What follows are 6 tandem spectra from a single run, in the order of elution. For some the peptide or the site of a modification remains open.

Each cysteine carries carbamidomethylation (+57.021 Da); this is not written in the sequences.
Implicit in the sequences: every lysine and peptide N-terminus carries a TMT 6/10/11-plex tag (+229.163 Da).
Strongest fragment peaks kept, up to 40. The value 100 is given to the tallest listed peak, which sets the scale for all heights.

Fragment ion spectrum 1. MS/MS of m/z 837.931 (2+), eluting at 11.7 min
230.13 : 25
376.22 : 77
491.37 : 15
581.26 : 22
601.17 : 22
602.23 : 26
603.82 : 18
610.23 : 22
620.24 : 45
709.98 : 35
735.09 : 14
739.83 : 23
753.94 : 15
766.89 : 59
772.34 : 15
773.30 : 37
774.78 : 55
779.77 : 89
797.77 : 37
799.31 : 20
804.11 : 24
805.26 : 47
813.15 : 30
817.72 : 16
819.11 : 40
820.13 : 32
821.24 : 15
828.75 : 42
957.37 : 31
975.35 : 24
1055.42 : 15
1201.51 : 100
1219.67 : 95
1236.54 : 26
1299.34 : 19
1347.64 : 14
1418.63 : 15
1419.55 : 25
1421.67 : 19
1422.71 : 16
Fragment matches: 376.22 (y1), 491.37 (y2), 620.24 (y3), 735.09 (y4), 773.30 (b3), 1055.42 (b5), 1299.34 (b7), 602.23 (y3-H2O), 581.26 (y6-H3PO4^2+), 957.37 (b5-H3PO4), 1201.51 (b7-H3PO4), 601.17 (b7-H3PO4^2+), 828.75 (precursor-H2O^2+)
Candidate sequences:
1. GEKS[Phospho]DEDK	95%
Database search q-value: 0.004 | Precursor neutral mass: 1673.847 Da

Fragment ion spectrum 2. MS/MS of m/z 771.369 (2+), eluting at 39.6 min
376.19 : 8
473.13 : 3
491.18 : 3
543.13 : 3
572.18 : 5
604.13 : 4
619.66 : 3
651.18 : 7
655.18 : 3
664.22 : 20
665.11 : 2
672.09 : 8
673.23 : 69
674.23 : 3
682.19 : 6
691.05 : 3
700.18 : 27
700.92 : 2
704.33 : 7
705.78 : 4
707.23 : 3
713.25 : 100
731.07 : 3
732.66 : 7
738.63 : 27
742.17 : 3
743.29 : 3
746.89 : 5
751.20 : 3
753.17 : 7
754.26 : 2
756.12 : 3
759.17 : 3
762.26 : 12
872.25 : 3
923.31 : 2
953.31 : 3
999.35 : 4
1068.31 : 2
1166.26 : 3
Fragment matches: 491.18 (y2), 872.25 (y5), 1166.26 (b8), 673.23 (y4-H2O), 572.18 (b4-H3PO4), 753.17 (b5-H3PO4), 1068.31 (b8-H3PO4), 543.13 (a3), 376.19 (y1 or a2), 762.26 (precursor-H2O^2+), 754.26 (b5-H3PO4 isotope)
Candidate sequences:
1. SSS[Phospho]VT[Phospho]SIDK	25%
2. S[Phospho]SSVT[Phospho]SIDK	25%
3. SS[Phospho]SVT[Phospho]SIDK	20%
The peaks do not settle the modification site.
Precursor neutral mass: 1540.723 Da

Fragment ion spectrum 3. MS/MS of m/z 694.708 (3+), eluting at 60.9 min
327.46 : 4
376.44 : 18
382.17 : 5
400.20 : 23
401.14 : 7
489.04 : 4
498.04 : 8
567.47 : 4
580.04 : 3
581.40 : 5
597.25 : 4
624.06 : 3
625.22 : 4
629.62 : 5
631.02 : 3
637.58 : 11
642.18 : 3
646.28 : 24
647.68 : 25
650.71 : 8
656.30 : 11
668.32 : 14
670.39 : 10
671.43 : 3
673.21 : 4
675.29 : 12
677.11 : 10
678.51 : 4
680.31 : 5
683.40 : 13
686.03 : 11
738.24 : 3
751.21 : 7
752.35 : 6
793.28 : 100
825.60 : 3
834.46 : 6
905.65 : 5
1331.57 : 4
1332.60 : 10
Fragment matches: 680.31 (y6), 793.28 (y15^2+), 498.04 (b2), 581.40 (b8^2+), 400.20 (b2-H3PO4), 327.46 (b4-H3PO4^2+), 738.24 (b13-H3PO4^2+), 905.65 (b16-H3PO4^2+), 376.44 (b4^2+ or y7^2+), 401.14 (b2-H3PO4 isotope)
Candidate sequences:
1. TS[Phospho]PRPSPEAVAIGHVVR	55%
2. TSPRPS[Phospho]PEAVAIGHVVR	10%
The peaks do not settle the modification site.
Precursor neutral mass: 2081.102 Da

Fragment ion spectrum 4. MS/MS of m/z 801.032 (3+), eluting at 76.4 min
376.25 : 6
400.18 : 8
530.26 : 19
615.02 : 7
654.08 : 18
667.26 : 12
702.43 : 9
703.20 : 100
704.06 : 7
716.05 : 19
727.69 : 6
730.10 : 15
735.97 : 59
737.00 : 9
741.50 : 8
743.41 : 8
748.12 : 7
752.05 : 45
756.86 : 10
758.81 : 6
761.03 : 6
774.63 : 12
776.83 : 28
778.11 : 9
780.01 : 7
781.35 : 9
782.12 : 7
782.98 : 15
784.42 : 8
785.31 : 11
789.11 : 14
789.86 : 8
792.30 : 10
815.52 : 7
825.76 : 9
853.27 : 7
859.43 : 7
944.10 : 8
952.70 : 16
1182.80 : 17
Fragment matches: 400.18 (y3), 776.83 (y13^2+), 825.76 (y14^2+), 752.05 (b5), 615.02 (b9^2+), 716.05 (b11^2+), 789.11 (b12^2+), 727.69 (y13-H3PO4^2+), 952.70 (b16-H3PO4^2+)
Candidate sequences:
1. GGLNT[Phospho]PLHESDFSGVT[Phospho]PQR	40%
Precursor neutral mass: 2400.074 Da

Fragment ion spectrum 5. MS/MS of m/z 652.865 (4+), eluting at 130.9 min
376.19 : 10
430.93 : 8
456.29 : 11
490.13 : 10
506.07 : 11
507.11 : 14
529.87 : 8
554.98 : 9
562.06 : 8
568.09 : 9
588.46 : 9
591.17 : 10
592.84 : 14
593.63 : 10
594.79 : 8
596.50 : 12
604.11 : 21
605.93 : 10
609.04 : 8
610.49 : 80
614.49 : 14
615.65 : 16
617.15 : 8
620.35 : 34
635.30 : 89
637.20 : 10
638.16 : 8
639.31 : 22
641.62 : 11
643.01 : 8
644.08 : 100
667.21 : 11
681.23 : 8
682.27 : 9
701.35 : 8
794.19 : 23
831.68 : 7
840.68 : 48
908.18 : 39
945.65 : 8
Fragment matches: -
Candidate sequences: no peptide assigned
Precursor neutral mass: 2607.431 Da

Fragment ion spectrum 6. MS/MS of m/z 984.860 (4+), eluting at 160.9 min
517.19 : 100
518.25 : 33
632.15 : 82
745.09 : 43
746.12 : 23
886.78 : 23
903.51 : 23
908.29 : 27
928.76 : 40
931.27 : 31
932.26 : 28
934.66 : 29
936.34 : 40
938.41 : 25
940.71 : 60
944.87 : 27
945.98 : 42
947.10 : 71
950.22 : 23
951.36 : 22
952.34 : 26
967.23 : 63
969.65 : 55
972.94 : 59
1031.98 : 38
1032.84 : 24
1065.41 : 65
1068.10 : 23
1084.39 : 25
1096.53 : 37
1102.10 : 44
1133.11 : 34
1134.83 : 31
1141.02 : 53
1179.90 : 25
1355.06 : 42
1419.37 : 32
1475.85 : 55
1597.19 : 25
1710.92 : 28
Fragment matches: -
Candidate sequences: no reliable match
Precursor neutral mass: 3935.411 Da

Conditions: Species sampled: Mus musculus. Conditions of this sample: strain: Collaborative Cross strains (mixed in multiplex); material: liver; treatment: fasted 6 hours; extract: Fe-NTA phosphopeptide enrichment; multiplexed samples: male and female mice of 58 Collaborative Cross strains plus pooled reference. Protein digestion was performed with trypsin. Fragmentation method: CID. Fragments were measured at unit resolution, so match them within 0.5 m/z.